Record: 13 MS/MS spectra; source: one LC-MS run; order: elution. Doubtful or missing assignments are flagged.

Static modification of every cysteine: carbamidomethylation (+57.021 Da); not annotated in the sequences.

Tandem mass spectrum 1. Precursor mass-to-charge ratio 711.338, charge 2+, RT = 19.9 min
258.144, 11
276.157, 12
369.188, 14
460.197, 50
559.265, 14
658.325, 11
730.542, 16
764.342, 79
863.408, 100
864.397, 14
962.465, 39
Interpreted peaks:
276.157	y2 +EK
764.342	y8
863.408	y9 +V
460.197	b3 +GCK[+114.0429]
559.265	b4 +V
258.144	y2-H2O
Peptide call: GCK[+114.0429]VVGTAGSDEK (probable)
Mods: a diglycine remnant of ubiquitin on K3 | Chemical formula: C56H96N18O23S | Organism: Mus musculus

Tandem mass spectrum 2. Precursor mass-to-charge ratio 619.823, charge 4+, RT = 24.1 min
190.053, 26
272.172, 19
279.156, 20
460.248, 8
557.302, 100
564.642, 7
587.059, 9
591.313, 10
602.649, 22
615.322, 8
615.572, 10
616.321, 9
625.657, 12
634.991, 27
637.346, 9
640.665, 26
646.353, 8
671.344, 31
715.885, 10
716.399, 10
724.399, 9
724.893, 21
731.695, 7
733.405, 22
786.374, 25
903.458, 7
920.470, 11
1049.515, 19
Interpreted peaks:
272.172	y2 +PR
460.248	y4 +ST
557.302	y5 +P
279.156	y5²⁺
671.344	y6 +N
786.374	y7 +D
724.893	b14²⁺
903.458	b16²⁺ +K[+114.0429]D
602.649	b16³⁺
640.665	b17³⁺ +N
637.346	b12-NH3²⁺
715.885	b14-H2O²⁺
615.322	prec-H2O⁴⁺
615.572	prec-NH3⁴⁺
Peptide call: RRPGRPGPLSTDGTK[+114.0429]DNPSTPR (probable)
Mods: a diglycine remnant of ubiquitin on K15 | Chemical formula: C101H170N38O35 | Organism: Mus musculus

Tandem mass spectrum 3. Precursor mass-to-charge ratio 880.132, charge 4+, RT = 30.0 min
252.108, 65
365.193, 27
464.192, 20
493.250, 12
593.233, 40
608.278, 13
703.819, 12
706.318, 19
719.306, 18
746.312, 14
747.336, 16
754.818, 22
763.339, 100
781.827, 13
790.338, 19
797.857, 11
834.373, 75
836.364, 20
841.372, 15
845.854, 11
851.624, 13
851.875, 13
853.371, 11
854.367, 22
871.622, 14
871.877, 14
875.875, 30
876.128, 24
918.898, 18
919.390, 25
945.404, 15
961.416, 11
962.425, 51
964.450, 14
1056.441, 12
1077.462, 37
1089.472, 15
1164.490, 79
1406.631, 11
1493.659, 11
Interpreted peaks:
464.192	y3 +CER
593.233	y4 +E
706.318	y5 +L
763.339	y6 +G
834.373	y7 +A
962.425	y8 +Q
1077.462	y9 +D
1164.490	y10 +S
1406.631	y11 +K[+114.0429]
703.819	y11²⁺
1493.659	y12 +S
747.336	y12²⁺
797.857	y13²⁺ +T
841.372	y14²⁺ +S
1089.472	y28³⁺
851.624	y29⁴⁺ +H
252.108	b2 +NH
365.193	b3 +L
493.250	b4 +Q
608.278	b5 +D
836.364	b7 +NN
964.450	b8 +K
719.306	b12²⁺
754.818	b13²⁺ +A
790.338	b14²⁺ +A
854.367	b15²⁺ +Q
918.898	b16²⁺ +E
1056.441	b19²⁺ +STS
746.312	y6-NH3
945.404	y8-NH3
961.416	y16-NH3²⁺
781.827	b14-NH3²⁺
845.854	b15-NH3²⁺
875.875	prec-NH3⁴⁺
851.875	y29⁴⁺ M+1
876.128	prec-NH3⁴⁺ M+1
Peptide call: NHLQDNNKNDEDAAQESTSK[+114.0429]SDQAGLECER (secure)
Mods: a diglycine remnant of ubiquitin on K20 | Chemical formula: C136H217N47O61S | Organism: Mus musculus

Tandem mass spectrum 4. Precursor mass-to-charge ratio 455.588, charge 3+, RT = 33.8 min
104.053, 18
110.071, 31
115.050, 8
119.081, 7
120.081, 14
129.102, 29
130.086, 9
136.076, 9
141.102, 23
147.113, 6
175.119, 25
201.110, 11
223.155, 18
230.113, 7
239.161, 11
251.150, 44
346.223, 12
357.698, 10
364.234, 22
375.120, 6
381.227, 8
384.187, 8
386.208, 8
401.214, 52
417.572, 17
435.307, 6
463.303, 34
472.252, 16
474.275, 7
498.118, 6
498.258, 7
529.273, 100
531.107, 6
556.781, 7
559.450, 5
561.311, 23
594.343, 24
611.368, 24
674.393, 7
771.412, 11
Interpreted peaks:
175.119	y1 +R
401.214	y3 +PE
201.110	y3²⁺
472.252	y4 +A
529.273	y5 +G
771.412	y6 +K[+114.0429]
386.208	y6²⁺
251.150	b2 +HL
364.234	b3 +L
463.303	b4 +V
594.343	b5 +M
384.187	y3-NH3
346.223	b3-H2O
223.155	a2
435.307	a4
104.053	imm M
110.071	imm H
Peptide call: HLLVMK[+114.0429]GAPER (secure)
Mods: a diglycine remnant of ubiquitin on K6 | Chemical formula: C59H101N19O16S

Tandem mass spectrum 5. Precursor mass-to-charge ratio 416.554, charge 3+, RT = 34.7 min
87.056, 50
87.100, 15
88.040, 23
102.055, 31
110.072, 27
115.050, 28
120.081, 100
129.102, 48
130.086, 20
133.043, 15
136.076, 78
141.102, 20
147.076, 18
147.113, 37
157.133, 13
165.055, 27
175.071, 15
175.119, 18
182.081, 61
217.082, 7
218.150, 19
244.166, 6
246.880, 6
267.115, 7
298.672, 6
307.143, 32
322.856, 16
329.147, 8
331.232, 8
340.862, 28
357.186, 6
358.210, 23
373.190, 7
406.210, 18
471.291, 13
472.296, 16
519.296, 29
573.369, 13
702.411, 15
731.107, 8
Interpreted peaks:
147.113	y1 +K
218.150	y2 +A
331.232	y3 +L
573.369	y4 +K[+114.0429]
702.411	y5 +E
175.071	b2 +SS
129.102	y1-H2O
130.086	y1-NH3
147.076	a2
102.055	imm E
Peptide call: SSEEIEK[+114.0429]LAK (secure)
Mods: a diglycine remnant of ubiquitin on K7 | Chemical formula: C52H90N14O21 | Organism: Mus musculus

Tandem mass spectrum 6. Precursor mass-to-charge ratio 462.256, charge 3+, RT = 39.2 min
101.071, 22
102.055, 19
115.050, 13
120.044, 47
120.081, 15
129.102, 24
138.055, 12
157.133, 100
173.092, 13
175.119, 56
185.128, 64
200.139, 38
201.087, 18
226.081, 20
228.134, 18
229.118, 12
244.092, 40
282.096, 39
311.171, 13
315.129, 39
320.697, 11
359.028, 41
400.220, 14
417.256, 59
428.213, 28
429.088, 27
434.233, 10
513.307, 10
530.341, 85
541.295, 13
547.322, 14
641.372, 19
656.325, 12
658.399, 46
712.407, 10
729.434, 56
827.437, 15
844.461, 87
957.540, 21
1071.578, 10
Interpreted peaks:
175.119	y1 +R
417.256	y2 +K[+114.0429]
530.341	y3 +L
658.399	y4 +Q
729.434	y5 +A
844.461	y6 +D
957.540	y7 +I
1071.578	y8 +N
185.128	b2 +LA
428.213	b4 +EN
541.295	b5 +I
656.325	b6 +D
641.372	y4-NH3
712.407	y5-NH3
827.437	y6-NH3
157.133	a2
400.220	a4
173.092	int AE-CO
200.139	int NI-CO
201.087	int AE
226.081	int EN-H2O
228.134	int NI
229.118	int ID
244.092	int EN
315.129	int AEN
101.071	imm Q
102.055	imm E
Peptide call: LAENIDAQLK[+114.0429]R (secure)
Mods: a diglycine remnant of ubiquitin on K10 | Chemical formula: C58H101N19O20 | Organism: Mus musculus

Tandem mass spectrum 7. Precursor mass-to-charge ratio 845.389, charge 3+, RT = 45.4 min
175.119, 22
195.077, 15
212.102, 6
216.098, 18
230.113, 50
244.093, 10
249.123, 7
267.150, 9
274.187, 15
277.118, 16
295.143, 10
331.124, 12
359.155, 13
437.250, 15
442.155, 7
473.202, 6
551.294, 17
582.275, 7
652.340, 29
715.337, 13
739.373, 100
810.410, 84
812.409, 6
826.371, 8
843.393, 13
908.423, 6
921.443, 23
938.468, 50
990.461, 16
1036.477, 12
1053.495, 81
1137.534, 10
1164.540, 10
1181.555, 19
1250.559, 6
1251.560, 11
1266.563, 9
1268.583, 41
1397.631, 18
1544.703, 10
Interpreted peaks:
175.119	y1 +R
274.187	y2 +V
437.250	y3 +Y
551.294	y4 +N
652.340	y5 +T
739.373	y6 +S
810.410	y7 +A
938.468	y8 +Q
1053.495	y9 +D
1181.555	y10 +Q
1268.583	y11 +S
1397.631	y12 +E
1544.703	y13 +F
230.113	b2 +TQ
359.155	b3 +E
473.202	b4 +N
715.337	b5 +K[+114.0429]
843.393	b6 +Q
990.461	b7 +F
1137.534	b8 +F
1266.563	b9 +E
921.443	y8-NH3
1036.477	y9-NH3
582.275	y10-H2O²⁺
1251.560	y11-NH3
212.102	b2-H2O
826.371	b6-NH3
216.098	int SQ
244.093	int EN
249.123	int FE-CO
267.150	int FF-CO
277.118	int FE
295.143	int FF
331.124	int SQD
Peptide call: TQENK[+114.0429]QFFESQDQASTNYVR (secure)
Mods: a diglycine remnant of ubiquitin on K5 | Chemical formula: C107H160N32O40 | Organism: Mus musculus

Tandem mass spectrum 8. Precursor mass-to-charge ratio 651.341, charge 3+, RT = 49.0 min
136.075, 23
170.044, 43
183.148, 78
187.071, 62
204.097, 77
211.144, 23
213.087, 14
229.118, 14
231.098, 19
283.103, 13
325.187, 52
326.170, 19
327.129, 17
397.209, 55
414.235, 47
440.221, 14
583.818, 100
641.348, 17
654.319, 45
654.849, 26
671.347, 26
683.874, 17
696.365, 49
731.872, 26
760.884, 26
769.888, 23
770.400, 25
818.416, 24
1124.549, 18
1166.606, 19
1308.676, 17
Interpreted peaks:
204.097	y2 +NA
414.235	y4 +PL
654.319	b6
1124.549	b9 +K[+114.0429]VE
1308.676	b11 +AL
654.849	b11²⁺
769.888	b13²⁺ +TE
818.416	b14²⁺ +P
187.071	y2-NH3
397.209	y4-NH3
641.348	y11-NH3²⁺
440.221	b7-NH3²⁺
696.365	b12-H2O²⁺
760.884	b13-H2O²⁺
183.148	int PL-CO
211.144	int PL
213.087	int TE-H2O
229.118	int VE
231.098	int TE
325.187	int PLN
Peptide call: KPENNAK[+114.0429]VEALTEPLNA (favoured) / K[+114.0429]PENNAKVEALTEPLNA (outside chance)
Same sequence; the site is what is uncertain.
Organism: Mus musculus

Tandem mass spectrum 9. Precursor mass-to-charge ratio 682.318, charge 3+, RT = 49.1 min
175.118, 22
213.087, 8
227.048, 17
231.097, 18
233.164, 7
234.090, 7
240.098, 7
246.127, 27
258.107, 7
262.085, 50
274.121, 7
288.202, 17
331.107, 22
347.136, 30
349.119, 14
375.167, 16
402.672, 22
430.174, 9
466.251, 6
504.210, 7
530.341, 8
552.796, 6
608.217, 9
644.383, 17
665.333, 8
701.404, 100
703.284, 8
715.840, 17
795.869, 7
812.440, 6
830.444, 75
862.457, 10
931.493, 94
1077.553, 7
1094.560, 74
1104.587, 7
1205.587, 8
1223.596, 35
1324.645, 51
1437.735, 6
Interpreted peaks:
175.118	y1 +R
288.202	y2 +L
530.341	y3 +K[+114.0429]
644.383	y4 +N
701.404	y5 +G
830.444	y6 +E
931.493	y7 +T
466.251	y7²⁺
1094.560	y8 +Y
1223.596	y9 +E
1324.645	y10 +T
1437.735	y11 +I
262.085	b2 +TC
349.119	b3 +S
608.217	b5 +VC
812.440	y6-H2O
1205.587	y9-H2O
331.107	b3-H2O
430.174	b4-H2O
703.284	b6-H2O
234.090	a2
213.087	int TE-H2O
231.097	int TE
246.127	int CI-CO
274.121	int CI
347.136	int CSV
375.167	int CIT
504.210	int CITE
Peptide call: TCSVCITEYTEGNK[+114.0429]LR (secure)
Mods: a diglycine remnant of ubiquitin on K14 | Chemical formula: C83H137N25O31S2 | Organism: Mus musculus

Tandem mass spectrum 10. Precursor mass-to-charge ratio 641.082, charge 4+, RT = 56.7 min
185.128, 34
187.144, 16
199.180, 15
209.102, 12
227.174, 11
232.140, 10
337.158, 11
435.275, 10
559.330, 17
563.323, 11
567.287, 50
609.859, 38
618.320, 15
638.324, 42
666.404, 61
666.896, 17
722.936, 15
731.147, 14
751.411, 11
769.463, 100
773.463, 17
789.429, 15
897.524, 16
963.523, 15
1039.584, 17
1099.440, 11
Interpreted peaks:
559.330	y4
769.463	y6 +PL
897.524	y7 +Q
609.859	y10²⁺ +LAH
666.404	y11²⁺ +L
722.936	y12²⁺ +I
773.463	y13²⁺ +T
185.128	b2 +AL
963.523	y17-H2O²⁺
1099.440	b11-H2O
199.180	int IL-CO
209.102	int AH
227.174	int IL
337.158	int AHQ
Peptide call: ALEGCSPDDATILLAHQPLAAK[+114.0429]R (probable)
Mods: a diglycine remnant of ubiquitin on K22 | Chemical formula: C109H181N33O36S | Organism: Mus musculus

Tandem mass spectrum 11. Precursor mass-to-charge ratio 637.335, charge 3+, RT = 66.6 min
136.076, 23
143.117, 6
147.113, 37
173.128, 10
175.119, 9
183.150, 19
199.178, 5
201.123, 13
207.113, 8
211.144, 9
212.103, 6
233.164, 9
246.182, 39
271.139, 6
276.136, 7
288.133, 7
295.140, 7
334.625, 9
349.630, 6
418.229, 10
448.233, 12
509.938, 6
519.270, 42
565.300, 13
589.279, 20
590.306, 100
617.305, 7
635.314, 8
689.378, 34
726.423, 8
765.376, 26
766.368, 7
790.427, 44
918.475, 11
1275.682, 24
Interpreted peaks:
175.119	y1 +R
448.233	y3 +IC
519.270	y4 +A
590.306	y5 +A
689.378	y6 +V
790.427	y7 +T
918.475	y8 +Q
1275.682	y11 +PLF
635.314	b5
288.133	b3-H2O
617.305	b5-H2O
173.128	int TV-CO
183.150	int PL-CO
201.123	int TV
211.144	int PL
276.136	int FQ
Peptide call: ASFSK[+114.0429]PLFQTVAAICR (secure)
Mods: a diglycine remnant of ubiquitin on K5 | Chemical formula: C85H136N24O24S | Organism: Mus musculus

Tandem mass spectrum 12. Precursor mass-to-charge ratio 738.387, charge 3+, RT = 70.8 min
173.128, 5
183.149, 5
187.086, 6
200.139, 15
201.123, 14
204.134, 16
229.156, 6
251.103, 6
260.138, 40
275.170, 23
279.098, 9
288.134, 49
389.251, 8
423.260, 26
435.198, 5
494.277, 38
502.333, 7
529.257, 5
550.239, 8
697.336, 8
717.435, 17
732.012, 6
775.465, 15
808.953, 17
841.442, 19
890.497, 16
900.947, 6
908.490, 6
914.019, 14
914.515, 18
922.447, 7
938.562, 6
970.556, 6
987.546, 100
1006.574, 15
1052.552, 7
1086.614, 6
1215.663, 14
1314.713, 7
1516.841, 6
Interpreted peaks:
389.251	y2 +K[+114.0429]K
502.333	y3 +L
775.465	y6 +SSV
890.497	y7 +D
987.546	y8 +P
494.277	y8²⁺
1086.614	y9 +V
1215.663	y10 +E
1314.713	y11 +V
1516.841	y13 +TT
288.134	b2 +TW
435.198	b3 +F
697.336	b5 +YV
260.138	a2
173.128	int VT-CO
201.123	int VT
Peptide call: TWFYVTTVEVPDSSVLK[+114.0429]K (probable)
Mods: a diglycine remnant of ubiquitin on K17 | Chemical formula: C103H157N23O31 | Organism: Mus musculus

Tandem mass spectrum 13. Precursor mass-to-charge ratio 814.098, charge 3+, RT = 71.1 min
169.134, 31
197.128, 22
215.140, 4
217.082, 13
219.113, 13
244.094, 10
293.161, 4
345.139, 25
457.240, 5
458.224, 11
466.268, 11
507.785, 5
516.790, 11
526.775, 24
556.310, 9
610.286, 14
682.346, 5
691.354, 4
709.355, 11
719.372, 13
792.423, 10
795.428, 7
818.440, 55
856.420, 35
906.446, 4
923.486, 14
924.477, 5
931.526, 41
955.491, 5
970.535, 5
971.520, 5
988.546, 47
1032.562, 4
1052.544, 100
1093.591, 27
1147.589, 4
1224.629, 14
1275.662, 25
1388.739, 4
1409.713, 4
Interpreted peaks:
610.286	y5
709.355	y6 +V
856.420	y7 +F
955.491	y8 +V
1052.544	y9 +P
526.775	y9²⁺
457.240	b3 +VK[+114.0429]D
556.310	b4 +V
719.372	b5 +Y
818.440	b6 +V
931.526	b7 +I
466.268	b7²⁺
1032.562	b8 +T
516.790	b8²⁺
1147.589	b9 +D
1275.662	b10 +Q
1388.739	b11 +I
792.423	y7-CH4SO
988.546	y9-CH4SO
507.785	b8-H2O²⁺
169.134	int PV-CO
197.128	int PV
215.140	int IT
217.082	int TD
244.094	int DQ
345.139	int TDQ
458.224	int ITDQ
Peptide call: VK[+114.0429]DVYVITDQIPVFVTM[+15.9949]SQK (secure)
Mods: a diglycine remnant of ubiquitin on K2 and oxidation on M17 | Chemical formula: C110H178N26O34S | Organism: Mus musculus

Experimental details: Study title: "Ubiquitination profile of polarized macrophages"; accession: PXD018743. The specimen is from Mus musculus. Urea lysis, DTT reduction, iodoacetamide alkylation, trypsin digestion, C18 desalting, K-ε-GG antibody enrichment (PTMScan); nanoLC on 30 cm C18 column, Q Exactive Plus data-dependent top 10, positive mode. Recorded for this sample: material: macrophages; treatment: vehicle (PBS); extract: K-ε-GG ubiquitin remnant peptide enrichment. Protease used: trypsin. Fragmentation mode: HCD.